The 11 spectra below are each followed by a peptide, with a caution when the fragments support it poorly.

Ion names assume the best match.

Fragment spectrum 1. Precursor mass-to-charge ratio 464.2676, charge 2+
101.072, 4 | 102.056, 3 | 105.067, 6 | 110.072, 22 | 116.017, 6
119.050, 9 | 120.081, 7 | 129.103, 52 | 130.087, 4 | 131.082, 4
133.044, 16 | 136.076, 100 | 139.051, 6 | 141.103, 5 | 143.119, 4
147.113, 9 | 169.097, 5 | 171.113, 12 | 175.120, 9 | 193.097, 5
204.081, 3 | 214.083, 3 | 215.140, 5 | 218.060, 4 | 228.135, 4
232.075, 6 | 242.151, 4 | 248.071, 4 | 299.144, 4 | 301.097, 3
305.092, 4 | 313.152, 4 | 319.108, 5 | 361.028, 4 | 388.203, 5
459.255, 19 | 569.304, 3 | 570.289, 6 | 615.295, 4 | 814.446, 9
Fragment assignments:
101.072 → Q immonium
129.103 → y1-H2O
130.087 → y1-NH3
143.119 → a2
147.113 → y1
171.113 → b2
242.151 → b3
459.255 → y4
569.304 → y5-H2O
570.289 → y5-NH3
814.446 → y8
Putative peptide: IGAVQPSQK (confidence 0.99)
Elemental formula: C40H70N12O13
Source protein: Putative D-arabinono-1,4-lactone oxidase (alo-1, Q7SGY1)

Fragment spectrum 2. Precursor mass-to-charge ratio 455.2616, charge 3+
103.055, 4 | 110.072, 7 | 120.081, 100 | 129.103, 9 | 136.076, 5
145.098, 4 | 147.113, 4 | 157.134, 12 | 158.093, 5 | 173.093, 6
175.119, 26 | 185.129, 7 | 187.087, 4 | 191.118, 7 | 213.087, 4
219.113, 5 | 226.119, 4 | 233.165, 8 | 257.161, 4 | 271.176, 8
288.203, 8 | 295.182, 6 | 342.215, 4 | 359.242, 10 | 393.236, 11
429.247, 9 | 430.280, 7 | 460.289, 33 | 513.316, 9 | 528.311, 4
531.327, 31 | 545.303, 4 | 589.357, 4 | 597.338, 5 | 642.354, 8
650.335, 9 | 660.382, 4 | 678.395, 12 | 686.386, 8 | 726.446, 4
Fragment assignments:
120.081 → b2-H2O^2+
145.098 → int TA-CO
157.134 → int AL-CO
158.093 → y1-NH3
173.093 → int TA
175.119 → y1
185.129 → int AL
191.118 → int AF-CO
219.113 → int AF
257.161 → b2
271.176 → y2-NH3
288.203 → y2
342.215 → y3-NH3
359.242 → y3
429.247 → b4
460.289 → y4
513.316 → y5-H2O
528.311 → b5
531.327 → y5
545.303 → y11-H2O^2+
597.338 → b6-H2O
660.382 → y6-H2O
678.395 → y6
686.386 → b7
Putative peptide: KQTAVSAFATALR (confidence 0.99)
Elemental formula: C60H102N18O18
Source protein: T-complex protein 1 subunit beta (NCU02207, Q7S465)

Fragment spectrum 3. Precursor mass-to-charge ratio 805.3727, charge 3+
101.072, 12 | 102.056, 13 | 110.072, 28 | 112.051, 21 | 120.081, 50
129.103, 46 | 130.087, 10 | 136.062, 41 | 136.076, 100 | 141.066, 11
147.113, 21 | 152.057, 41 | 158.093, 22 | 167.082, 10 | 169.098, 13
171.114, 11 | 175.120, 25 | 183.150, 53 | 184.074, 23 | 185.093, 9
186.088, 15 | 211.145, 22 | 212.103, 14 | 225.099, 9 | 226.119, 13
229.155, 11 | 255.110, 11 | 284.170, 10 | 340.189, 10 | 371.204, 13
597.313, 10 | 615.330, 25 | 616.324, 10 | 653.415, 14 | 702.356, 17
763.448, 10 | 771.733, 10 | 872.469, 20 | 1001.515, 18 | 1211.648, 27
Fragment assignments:
101.072 → Q immonium
102.056 → E immonium
110.072 → H immonium
120.081 → F immonium
129.103 → y1-H2O
130.087 → y1-NH3
136.076 → Y immonium
147.113 → y1
158.093 → a2
167.082 → int SP-H2O
171.114 → int GL
183.150 → int PI-CO
185.093 → int SP
186.088 → b2
211.145 → int PI
225.099 → int SH
255.110 → b3-H3PO4
284.170 → y2
340.189 → int PIE
371.204 → y3
597.313 → y5-H2O
615.330 → y5
702.356 → y6
872.469 → y8
1001.515 → y9
1211.648 → y11
Putative peptide: NAS[Phospho]GGQGSSTIYPIEGLSPFSHK (confidence 0.20); NASGGQGSS[Phospho]TIYPIEGLSPFSHK (confidence 0.20); NASGGQGSST[Phospho]IYPIEGLSPFSHK (confidence 0.20); NASGGQGS[Phospho]STIYPIEGLSPFSHK (confidence 0.15)

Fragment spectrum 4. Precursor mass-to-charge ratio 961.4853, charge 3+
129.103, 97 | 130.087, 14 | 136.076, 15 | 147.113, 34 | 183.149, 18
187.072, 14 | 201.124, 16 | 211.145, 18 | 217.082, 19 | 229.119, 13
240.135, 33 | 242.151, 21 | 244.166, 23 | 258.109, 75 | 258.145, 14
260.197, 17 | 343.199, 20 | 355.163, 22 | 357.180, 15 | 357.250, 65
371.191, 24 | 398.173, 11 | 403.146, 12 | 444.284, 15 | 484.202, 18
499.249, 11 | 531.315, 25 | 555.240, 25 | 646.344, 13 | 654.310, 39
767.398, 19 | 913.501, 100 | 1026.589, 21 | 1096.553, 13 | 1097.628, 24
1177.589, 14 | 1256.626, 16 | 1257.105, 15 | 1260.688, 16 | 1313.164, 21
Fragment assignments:
129.103 → y1-H2O
130.087 → y1-NH3
136.076 → Y immonium
147.113 → y1
240.135 → b2-H2O
258.145 → b2
260.197 → y2
357.250 → y3
444.284 → y4
531.315 → y5
646.344 → y6
1177.589 → y21^2+
1256.626 → y23^2+
1313.164 → y24^2+
Putative peptide: KELGTYGNLRPC[Carbamidomethyl]NFASESLVDSSPLK (confidence 0.90)
Elemental formula: C125H200N34O42S
Source protein: 3-isopropylmalate dehydrogenase (leu-1, P34738)

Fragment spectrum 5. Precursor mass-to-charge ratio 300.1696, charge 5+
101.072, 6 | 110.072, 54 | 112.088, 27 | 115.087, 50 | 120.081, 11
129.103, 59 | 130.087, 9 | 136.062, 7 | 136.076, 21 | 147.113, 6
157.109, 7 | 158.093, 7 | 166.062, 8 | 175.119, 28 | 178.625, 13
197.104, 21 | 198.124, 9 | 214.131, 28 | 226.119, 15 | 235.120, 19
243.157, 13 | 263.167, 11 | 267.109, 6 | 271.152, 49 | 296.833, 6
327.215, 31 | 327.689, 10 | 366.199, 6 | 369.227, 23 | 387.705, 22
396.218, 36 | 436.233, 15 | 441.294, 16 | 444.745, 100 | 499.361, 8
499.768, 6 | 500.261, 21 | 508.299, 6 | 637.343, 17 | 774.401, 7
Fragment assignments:
101.072 → Q immonium
110.072 → H immonium
112.088 → R-NH3 immonium
157.109 → y1-H2O
158.093 → y1-NH3
175.119 → y1
198.124 → int PQ-CO
214.131 → int GR
226.119 → int PQ
235.120 → int PH
243.157 → a3
263.167 → y4^2+
267.109 → int HE
271.152 → b3
296.833 → y7^3+
327.215 → int GRL
327.689 → y5^2+
369.227 → y3
387.705 → y6-NH3^2+
396.218 → y6^2+
436.233 → y7-NH3^2+
444.745 → y7^2+
499.768 → y8-H2O^2+
500.261 → y8-NH3^2+
508.299 → y4-NH3
637.343 → y5-NH3
774.401 → y6-NH3
Putative peptide: GGRLPQPHERPPR (confidence 0.99)
Elemental formula: C64H105N25O17
Source protein: Translation machinery-associated protein 20 (NCU08678, Q7S8V7)

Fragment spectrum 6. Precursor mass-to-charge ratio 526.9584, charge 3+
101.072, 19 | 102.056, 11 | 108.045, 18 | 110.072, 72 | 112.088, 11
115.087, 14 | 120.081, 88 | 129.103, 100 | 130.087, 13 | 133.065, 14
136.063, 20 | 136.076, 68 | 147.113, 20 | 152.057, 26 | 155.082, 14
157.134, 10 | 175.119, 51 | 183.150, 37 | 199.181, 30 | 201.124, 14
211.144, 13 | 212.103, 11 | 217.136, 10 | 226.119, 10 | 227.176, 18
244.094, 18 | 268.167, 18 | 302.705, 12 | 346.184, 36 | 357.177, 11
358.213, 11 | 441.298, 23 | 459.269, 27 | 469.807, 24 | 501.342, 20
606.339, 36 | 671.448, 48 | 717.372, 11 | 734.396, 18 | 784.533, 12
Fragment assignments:
101.072 → Q immonium
112.088 → R-NH3 immonium
120.081 → F immonium
136.076 → Y immonium
175.119 → y1
199.181 → a2
227.176 → b2
244.094 → int DGA
346.184 → y3
357.177 → int IDGA
459.269 → y4
606.339 → y5
717.372 → y6-NH3
734.396 → y6
Putative peptide: LLIDGAYVQFLGNR (confidence 0.90)
Elemental formula: C73H115N19O20
Source protein: 60S ribosomal protein L10 (NCU08964, Q7S7F0)

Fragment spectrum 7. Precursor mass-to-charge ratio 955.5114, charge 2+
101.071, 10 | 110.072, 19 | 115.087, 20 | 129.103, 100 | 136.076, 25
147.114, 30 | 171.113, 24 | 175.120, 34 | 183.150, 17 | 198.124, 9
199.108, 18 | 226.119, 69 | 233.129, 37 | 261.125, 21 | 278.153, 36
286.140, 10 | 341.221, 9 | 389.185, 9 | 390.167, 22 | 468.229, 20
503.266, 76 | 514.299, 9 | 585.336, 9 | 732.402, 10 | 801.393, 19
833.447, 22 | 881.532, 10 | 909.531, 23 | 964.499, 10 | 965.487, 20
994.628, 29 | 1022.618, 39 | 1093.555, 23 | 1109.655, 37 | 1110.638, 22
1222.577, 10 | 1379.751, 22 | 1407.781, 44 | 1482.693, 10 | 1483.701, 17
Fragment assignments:
101.071 → Q immonium
129.103 → y1-H2O
147.114 → y1
261.125 → y2-NH3
278.153 → y2
389.185 → y3-NH3
503.266 → y4
801.393 → y7
833.447 → y16-NH3^2+
909.531 → b9
994.628 → a10
1022.618 → b10
1109.655 → b11
1407.781 → b14
Putative peptide: RAVPLAMGLISPSNPQMK (confidence 0.90)
Elemental formula: C83H144N24O23S2
Source protein: 26S proteasome regulatory subunit rpn-1 (rpn-1, Q7S8R8)

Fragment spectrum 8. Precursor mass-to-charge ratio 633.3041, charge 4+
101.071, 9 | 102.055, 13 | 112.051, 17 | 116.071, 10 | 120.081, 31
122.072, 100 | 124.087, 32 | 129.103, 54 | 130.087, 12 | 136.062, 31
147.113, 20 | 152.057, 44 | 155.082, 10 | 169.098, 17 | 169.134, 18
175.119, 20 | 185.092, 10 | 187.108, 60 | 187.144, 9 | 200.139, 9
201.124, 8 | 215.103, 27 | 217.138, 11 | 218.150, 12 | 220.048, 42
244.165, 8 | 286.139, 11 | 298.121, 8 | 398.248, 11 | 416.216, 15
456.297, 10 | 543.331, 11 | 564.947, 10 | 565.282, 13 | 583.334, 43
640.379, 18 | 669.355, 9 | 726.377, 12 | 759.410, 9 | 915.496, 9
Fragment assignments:
175.119 → y1
187.144 → a2
244.165 → a3
456.297 → y4
543.331 → y5
640.379 → y6
Putative peptide: LTGTS[Phospho]PMSS[Phospho]PIRPGYGKPSPLAR (confidence 0.20); LT[Phospho]GTSPMSS[Phospho]PIRPGYGKPSPLAR (confidence 0.05); LTGTS[Phospho]PMS[Phospho]SPIRPGYGKPSPLAR (confidence 0.05); LTGTS[Phospho]PMSSPIRPGY[Phospho]GKPSPLAR (confidence 0.05)

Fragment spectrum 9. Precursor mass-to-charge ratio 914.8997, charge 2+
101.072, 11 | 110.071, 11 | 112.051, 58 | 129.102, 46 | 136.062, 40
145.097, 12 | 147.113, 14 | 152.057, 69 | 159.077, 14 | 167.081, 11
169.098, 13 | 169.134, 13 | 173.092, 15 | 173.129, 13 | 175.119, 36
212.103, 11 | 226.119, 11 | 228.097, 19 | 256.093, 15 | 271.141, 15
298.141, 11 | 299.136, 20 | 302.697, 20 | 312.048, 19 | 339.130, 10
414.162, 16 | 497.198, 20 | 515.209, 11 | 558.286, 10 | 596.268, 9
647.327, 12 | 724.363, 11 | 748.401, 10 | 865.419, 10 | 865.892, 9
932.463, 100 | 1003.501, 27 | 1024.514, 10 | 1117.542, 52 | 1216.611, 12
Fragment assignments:
101.072 → Q immonium
159.077 → b2
175.119 → y1
228.097 → b3-H3PO4
299.136 → b4-H3PO4
414.162 → b5-H3PO4
515.209 → b6-H3PO4
932.463 → y8
1003.501 → y9
1117.542 → y10
1216.611 → y11
Putative peptide: SAS[Phospho]ADTVNAPSNTQMVR (confidence 0.80); SASADT[Phospho]VNAPSNTQMVR (confidence 0.10); S[Phospho]ASADTVNAPSNTQMVR (confidence 0.05)
Source protein: Uncharacterized protein (NCU01944, Q7SDZ2)

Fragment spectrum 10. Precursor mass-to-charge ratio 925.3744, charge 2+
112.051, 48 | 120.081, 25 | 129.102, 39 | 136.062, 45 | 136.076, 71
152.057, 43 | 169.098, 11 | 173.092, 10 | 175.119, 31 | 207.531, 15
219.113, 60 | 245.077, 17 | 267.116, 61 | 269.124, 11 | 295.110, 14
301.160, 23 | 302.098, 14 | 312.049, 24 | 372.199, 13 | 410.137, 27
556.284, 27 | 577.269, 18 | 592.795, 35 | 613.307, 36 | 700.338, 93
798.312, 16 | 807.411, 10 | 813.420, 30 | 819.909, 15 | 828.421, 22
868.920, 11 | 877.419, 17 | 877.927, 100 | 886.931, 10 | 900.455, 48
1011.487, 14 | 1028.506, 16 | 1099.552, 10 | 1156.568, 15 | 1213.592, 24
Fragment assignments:
136.076 → Y immonium
175.119 → y1
245.077 → int DE
267.116 → a2
295.110 → b2
301.160 → y3-H3PO4
302.098 → int DEG
372.199 → y4-H3PO4
410.137 → b3
556.284 → y6-H3PO4
613.307 → y7-H3PO4
700.338 → y8-H3PO4
798.312 → y8
813.420 → y9-H3PO4
900.455 → y10-H3PO4
1028.506 → y11-H3PO4
1099.552 → y12-H3PO4
1156.568 → y13-H3PO4
1213.592 → y14-H3PO4
Putative peptide: YMDEGGAQSISGPSAGS[Phospho]R (confidence 0.95); YMDEGGAQSISGPS[Phospho]AGSR (confidence 0.05)
Elemental formula: C71H113N22O32PS
Source protein: Uncharacterized protein (NCU09370, V5IQW5)

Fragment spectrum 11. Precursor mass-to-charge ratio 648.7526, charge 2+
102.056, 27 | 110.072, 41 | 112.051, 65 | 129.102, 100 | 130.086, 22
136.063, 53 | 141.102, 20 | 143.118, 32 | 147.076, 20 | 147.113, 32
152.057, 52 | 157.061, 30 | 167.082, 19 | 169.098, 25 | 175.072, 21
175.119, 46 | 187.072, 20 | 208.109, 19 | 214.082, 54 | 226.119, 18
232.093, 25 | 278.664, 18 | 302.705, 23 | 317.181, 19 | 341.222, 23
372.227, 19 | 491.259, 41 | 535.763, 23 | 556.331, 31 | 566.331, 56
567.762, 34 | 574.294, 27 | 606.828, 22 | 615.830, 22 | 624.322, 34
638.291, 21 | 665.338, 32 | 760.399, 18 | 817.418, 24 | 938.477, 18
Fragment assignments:
175.119 → y1
491.259 → y5
574.294 → y6-CH4SO
638.291 → y6
760.399 → y8-CH4SO
817.418 → y9-CH4SO
Putative peptide: S[Phospho]M[Oxidation]TGSVM[Oxidation]GGTTR (confidence 0.65); SM[Oxidation]TGS[Phospho]VM[Oxidation]GGTTR (confidence 0.15); SM[Oxidation]T[Phospho]GSVM[Oxidation]GGTTR (confidence 0.10)
Source protein: C2H2 transcription factor RfeC (NCU05285, Q7S912)

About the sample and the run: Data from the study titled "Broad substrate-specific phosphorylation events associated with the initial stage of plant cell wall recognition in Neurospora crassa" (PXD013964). In terms of species, the sample is from Neurospora crassa. Peptides were generated by digestion with trypsin. These spectra were measured on Q Exactive.